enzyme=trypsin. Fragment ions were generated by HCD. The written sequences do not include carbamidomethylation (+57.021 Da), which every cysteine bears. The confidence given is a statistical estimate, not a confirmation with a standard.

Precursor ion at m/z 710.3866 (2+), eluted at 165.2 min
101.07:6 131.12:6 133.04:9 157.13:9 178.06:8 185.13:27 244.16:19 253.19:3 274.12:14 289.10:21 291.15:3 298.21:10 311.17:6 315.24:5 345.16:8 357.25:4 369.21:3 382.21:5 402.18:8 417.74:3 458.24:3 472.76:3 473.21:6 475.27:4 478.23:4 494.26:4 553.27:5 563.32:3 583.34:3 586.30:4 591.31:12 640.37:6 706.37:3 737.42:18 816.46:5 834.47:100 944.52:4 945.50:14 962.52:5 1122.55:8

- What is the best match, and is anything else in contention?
  1) LALCQPPGPELPK (confidence 99%)

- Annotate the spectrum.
  Imm-Q 101.07 | Imm-C(cam) 133.04 | a2 157.13 | b2 185.13 | y2 244.16 | internal LC 274.12 | internal CQ 289.10 | b3 298.21 | internal ALC 345.16 | y3 357.25 | y7²⁺ 369.21 | internal LCQ 402.18 | y8²⁺ 417.74 | b4 458.24 | y9-H2O²⁺ 472.76 | internal PPGPE 478.23 | internal PGPEL 494.26 | y10-NH3²⁺ 553.27 | y5 583.34 | b5 586.30 | internal PPGPEL 591.31 | y6 640.37 | y7 737.42 | y8-H2O 816.46 | y8 834.47 | y9-H2O 944.52 | y9-NH3 945.50 | y10 1122.55

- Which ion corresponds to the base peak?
  The ion at m/z 834.47 is y8, corresponding to the last 8 residues (PPGPELPK), charge 1+.

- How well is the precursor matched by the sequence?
  The calculated m/z equals 710.3869; accordingly, the error equals -0.4 ppm.

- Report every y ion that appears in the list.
  y2, y3, y5, y6, y7, y8 and y10.